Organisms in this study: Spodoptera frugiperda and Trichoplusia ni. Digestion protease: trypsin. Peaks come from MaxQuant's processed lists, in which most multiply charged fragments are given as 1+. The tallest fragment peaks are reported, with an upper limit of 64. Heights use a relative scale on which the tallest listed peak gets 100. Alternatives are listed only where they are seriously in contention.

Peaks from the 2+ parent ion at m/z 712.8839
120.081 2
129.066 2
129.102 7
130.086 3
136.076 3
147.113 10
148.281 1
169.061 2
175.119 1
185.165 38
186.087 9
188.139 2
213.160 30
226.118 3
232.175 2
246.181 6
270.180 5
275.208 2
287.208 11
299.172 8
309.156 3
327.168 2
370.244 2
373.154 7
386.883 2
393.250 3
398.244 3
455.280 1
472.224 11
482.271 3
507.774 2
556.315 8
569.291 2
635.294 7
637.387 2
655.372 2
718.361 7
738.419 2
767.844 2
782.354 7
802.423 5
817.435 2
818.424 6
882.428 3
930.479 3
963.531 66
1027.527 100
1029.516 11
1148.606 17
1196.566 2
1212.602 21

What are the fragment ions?
120.081 is imm. F, 129.102 is y1-18, 130.086 is y1-17, 136.076 is imm. Y, 147.113 is y1, 185.165 is a2, 186.087 is int(GQ), 213.160 is b2, 226.118 is int(QP), 246.181 is y2, 270.180 is b3, 299.172 is int(LGQ), 370.244 is a4, 373.154 is int(PQM(ox)), 393.250 is y3, 398.244 is b4, 472.224 is int(PQM(ox)V), 556.315 is y4, 655.372 is y5, 738.419 is y6-64, 782.354 is int(PQM(ox)VYF), 802.423 is y6, 930.479 is y7, 963.531 is y8-64, 1027.527 is y8, 1148.606 is y10-64, 1212.602 is y10

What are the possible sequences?
1) VLGQPQM(ox)VYFVK 99%

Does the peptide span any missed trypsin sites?
Zero missed sites.

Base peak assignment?
It is y8 at m/z 1027.527: the last 8 residues (PQMVYFVK), charge 1+.